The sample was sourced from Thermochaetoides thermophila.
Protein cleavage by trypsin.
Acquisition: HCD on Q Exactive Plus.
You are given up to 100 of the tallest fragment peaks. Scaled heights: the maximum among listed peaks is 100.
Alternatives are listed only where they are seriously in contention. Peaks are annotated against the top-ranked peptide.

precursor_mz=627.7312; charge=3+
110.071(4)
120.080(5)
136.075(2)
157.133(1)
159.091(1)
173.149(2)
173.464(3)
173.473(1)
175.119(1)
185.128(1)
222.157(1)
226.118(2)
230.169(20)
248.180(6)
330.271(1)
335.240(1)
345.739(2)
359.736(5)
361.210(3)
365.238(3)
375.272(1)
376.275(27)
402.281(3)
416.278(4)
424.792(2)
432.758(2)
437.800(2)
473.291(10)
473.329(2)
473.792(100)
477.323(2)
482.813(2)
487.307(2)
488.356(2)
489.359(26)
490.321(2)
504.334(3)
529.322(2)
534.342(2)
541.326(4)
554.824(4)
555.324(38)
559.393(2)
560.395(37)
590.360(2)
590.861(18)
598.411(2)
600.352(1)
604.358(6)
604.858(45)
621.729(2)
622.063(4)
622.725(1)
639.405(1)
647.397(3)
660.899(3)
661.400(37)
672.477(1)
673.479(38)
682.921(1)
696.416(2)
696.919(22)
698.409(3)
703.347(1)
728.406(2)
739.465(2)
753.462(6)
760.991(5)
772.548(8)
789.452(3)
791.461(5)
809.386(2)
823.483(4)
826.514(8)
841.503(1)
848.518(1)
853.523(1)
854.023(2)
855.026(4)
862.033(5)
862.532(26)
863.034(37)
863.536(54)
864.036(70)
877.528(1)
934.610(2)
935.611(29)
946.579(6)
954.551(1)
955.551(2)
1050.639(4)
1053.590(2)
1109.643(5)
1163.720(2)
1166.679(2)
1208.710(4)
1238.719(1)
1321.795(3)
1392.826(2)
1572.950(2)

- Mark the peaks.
  136.08 [Y immonium], 157.13 [int. LA-CO], 185.13 [int. LA], 230.17 [tag ion], 359.74 [b2^2+], 361.21 [b1], 376.28 [y1], 416.28 [b3^2+], 473.79 [b4^2+], 489.36 [y2], 555.32 [b5^2+], 560.40 [y3], 604.86 [b6^2+], 621.73 [precursor-H2O^3+], 622.06 [precursor-H2O^3+ isotope], 661.40 [b7^2+], 673.48 [y4], 696.92 [b8^2+], 753.46 [b9^2+], 760.99 [y9^2+], 772.55 [y5], 935.61 [y6], 946.58 [b4], 1050.64 [y7], 1109.64 [b5], 1163.72 [y8], 1208.71 [b6], 1321.80 [b7], 1392.83 [b8]

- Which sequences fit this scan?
  [TMT6plex]-MK[TMT6plex]LDYVLALK[TMT6plex]
Probability: 0.99

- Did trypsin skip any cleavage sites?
  missed=1; after K2.

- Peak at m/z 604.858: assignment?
  Ion: b6^2+. m/z: 604.858. Corresponds to the first 6 residues (MKLDYV), charge 2+.